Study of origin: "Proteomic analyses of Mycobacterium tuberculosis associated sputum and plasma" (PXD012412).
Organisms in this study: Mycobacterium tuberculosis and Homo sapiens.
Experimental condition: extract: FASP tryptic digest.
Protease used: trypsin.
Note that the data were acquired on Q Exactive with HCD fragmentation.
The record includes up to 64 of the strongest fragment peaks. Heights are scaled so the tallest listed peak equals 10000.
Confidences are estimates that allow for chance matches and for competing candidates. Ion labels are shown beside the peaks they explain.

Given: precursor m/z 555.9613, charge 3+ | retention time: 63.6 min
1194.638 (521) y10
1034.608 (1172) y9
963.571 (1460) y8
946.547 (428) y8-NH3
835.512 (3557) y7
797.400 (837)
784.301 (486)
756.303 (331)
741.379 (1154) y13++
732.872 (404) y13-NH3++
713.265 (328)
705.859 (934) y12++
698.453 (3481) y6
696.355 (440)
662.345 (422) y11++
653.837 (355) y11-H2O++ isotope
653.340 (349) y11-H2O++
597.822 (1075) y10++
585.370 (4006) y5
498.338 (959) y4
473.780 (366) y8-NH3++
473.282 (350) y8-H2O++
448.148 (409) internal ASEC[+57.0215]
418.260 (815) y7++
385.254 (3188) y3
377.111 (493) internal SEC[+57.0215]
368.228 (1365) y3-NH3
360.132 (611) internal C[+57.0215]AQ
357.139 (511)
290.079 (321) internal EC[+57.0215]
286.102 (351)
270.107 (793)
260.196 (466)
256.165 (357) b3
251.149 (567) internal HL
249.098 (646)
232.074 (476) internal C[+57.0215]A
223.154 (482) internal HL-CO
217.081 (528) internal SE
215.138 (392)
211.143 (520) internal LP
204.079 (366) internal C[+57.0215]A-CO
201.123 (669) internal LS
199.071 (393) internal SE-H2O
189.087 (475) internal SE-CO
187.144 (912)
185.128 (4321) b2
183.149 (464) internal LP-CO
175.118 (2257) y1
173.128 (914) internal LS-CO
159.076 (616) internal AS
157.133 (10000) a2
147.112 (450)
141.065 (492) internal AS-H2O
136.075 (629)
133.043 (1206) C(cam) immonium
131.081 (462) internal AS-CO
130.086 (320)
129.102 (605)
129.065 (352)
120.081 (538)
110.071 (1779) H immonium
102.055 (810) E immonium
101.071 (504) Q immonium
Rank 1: ALASEC[+57.0215]AQHLSLPLR (confidence 0.99)
Calculated mass: 1664.8668 Da; Error: -2.9 ppm; Intensity explained: 86%; Backbone bonds with an ion: 12 of 14; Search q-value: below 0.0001; Protein's organism: Homo sapiens; Observed mass: 1664.862 Da; Order not shown by the fragments: A1-L2, P13-L14